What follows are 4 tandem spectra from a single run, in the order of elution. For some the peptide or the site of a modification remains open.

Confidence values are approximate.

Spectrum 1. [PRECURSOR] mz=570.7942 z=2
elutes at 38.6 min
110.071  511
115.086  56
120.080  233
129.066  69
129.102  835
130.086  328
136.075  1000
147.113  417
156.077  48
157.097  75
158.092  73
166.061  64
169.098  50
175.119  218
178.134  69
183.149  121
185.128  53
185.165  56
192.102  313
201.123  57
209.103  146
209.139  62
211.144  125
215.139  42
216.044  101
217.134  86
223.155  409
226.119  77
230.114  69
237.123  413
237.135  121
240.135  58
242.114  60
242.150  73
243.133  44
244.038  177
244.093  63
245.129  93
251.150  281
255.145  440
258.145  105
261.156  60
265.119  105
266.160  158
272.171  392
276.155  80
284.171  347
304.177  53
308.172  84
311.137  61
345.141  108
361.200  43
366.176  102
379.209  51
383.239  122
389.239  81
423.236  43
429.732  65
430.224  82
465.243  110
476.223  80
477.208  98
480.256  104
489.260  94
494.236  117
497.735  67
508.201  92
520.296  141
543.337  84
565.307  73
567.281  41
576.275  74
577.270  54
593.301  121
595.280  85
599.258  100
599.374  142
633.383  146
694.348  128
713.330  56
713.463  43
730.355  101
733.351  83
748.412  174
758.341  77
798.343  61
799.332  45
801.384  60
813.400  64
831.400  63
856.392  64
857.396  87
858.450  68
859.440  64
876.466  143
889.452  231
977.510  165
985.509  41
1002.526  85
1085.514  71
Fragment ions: 147.113 = y1 +K, 284.171 = y2 +H, 383.239 = y3 +V, 520.296 = y4 +H, 633.383 = y5 +L, 748.412 = y6 +D, 876.466 = y7 +Q, 977.510 = y8 +T, 489.260 = y8++, 265.119 = b2 +YT, 508.201 = b4 +QD, 758.341 = b6 +LH, 497.735 = b8++ +VH, 129.102 = y1-H2O, 130.086 = y1-NH3, 266.160 = y2-H2O, 858.450 = y7-H2O, 859.440 = y7-NH3, 429.732 = y7-H2O++, 430.224 = y7-NH3++, 480.256 = y8-H2O++, 237.123 = a2, 730.355 = a6, 345.141 = int. TQD, 366.176 = int. DLH, 465.243 = int. DLHV, 494.236 = int. QDLH, 110.071 = immonium H, 136.075 = immonium Y
What it could be:
  YTQDLHVHK [99%]

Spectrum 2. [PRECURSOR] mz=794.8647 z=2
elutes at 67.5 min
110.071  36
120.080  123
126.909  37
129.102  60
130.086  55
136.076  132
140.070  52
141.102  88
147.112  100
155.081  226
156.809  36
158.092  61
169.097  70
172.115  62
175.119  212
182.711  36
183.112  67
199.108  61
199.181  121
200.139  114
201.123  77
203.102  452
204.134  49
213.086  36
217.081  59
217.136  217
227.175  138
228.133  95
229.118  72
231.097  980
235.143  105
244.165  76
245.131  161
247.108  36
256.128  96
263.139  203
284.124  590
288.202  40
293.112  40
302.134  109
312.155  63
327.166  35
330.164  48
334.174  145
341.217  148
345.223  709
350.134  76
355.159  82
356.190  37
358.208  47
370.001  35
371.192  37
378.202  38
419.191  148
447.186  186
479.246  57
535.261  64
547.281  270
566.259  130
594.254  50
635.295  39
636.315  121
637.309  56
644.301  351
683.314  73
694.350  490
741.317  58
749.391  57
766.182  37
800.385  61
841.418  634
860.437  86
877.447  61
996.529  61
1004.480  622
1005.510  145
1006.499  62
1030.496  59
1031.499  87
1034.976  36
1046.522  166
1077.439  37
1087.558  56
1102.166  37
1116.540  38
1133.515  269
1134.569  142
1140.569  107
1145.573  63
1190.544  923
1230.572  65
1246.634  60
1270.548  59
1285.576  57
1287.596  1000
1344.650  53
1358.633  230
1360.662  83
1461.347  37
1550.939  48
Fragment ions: 175.119 = y1 +R, 288.202 = y2 +I, 345.223 = y3 +G, 547.281 = y5 +SD, 694.350 = y6 +F, 841.418 = y7 +F, 1004.480 = y8 +Y, 1133.515 = y9 +E, 1190.544 = y10 +G, 1287.596 = y11 +P, 644.301 = y11++, 1358.633 = y12 +A, 231.097 = b2 +TE, 302.134 = b3 +A, 158.092 = y1-NH3, 635.295 = y11-H2O++, 213.086 = b2-H2O, 284.124 = b3-H2O, 203.102 = a2, 141.102 = int. AP-CO, 155.081 = int. PG, 169.097 = int. AP, 293.112 = int. EY, 350.134 = int. GEY, 355.159 = int. EAPG, 447.186 = int. PGEY, 594.254 = int. PGEYF, 741.317 = int. PGEYFF, 120.080 = immonium F, 136.076 = immonium Y
What it could be:
  TEAPGEYFFSDGIR [99%]

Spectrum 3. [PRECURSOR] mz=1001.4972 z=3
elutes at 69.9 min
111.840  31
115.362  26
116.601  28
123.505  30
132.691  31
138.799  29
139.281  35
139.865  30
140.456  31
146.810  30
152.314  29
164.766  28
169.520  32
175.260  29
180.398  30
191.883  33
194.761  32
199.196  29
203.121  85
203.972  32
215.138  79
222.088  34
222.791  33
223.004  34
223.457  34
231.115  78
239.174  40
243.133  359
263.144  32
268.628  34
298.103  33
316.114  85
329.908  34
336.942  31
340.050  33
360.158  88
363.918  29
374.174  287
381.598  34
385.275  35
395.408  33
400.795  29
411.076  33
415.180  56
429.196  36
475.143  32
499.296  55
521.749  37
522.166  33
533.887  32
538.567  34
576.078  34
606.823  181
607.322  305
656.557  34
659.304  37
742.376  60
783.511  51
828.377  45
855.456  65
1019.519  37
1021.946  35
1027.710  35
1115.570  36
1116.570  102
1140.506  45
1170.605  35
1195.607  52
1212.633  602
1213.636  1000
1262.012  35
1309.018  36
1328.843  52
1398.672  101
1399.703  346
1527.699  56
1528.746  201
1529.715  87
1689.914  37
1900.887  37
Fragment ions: 499.296 = y4, 742.376 = y6 +NE, 855.456 = y7 +L, 1115.570 = y9 +PY, 1212.633 = y10 +P, 606.823 = y10++, 1398.672 = y12 +GE, 1116.570 = b10, 1195.607 = y10-NH3
What it could be:
  DIWSLGIM[Oxidation]AIEMVEGEPPYLNENPLR [55%]
  none of these [45%]

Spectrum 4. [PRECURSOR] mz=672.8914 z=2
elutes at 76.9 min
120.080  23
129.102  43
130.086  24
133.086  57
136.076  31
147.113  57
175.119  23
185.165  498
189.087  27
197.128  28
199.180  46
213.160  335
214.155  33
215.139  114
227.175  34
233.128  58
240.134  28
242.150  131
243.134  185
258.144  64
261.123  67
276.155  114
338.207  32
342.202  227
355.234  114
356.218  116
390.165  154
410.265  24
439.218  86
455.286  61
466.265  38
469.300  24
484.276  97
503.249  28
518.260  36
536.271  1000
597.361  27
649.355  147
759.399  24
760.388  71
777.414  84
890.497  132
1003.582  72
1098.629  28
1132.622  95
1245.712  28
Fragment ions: 147.113 = y1 +K, 276.155 = y2 +E, 439.218 = y3 +Y, 536.271 = y4 +P, 649.355 = y5 +I, 777.414 = y6 +Q, 890.497 = y7 +L, 1003.582 = y8 +L, 1132.622 = y9 +E, 1245.712 = y10 +L, 213.160 = b2 +VL, 342.202 = b3 +E, 455.286 = b4 +L, 129.102 = y1-H2O, 130.086 = y1-NH3, 258.144 = y2-H2O, 518.260 = y4-H2O, 759.399 = y6-H2O, 760.388 = y6-NH3, 185.165 = a2, 199.180 = int. LL-CO, 214.155 = int. LQ-CO, 215.139 = int. LE-CO, 227.175 = int. LL, 233.128 = int. PY-CO, 242.150 = int. LQ, 243.134 = int. LE, 261.123 = int. PY, 338.207 = int. LEL-H2O, 355.234 = int. LLQ, 356.218 = int. LEL, 390.165 = int. PYE, 469.300 = int. LELL, 484.276 = int. ELLQ, 503.249 = int. IPYE, 136.076 = immonium Y
What it could be:
  VLELLQIPYEK [99%]

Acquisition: Taxon: Homo sapiens. Recorded for this sample: clinical group: histologically normal; time: adult; material: B cells; extract: basic reversed-phase peptide fractionation; method: basic reversed-phase fractionation, LTQ Orbitrap Elite; fraction: 07. The technique used to fragment the peptides was HCD.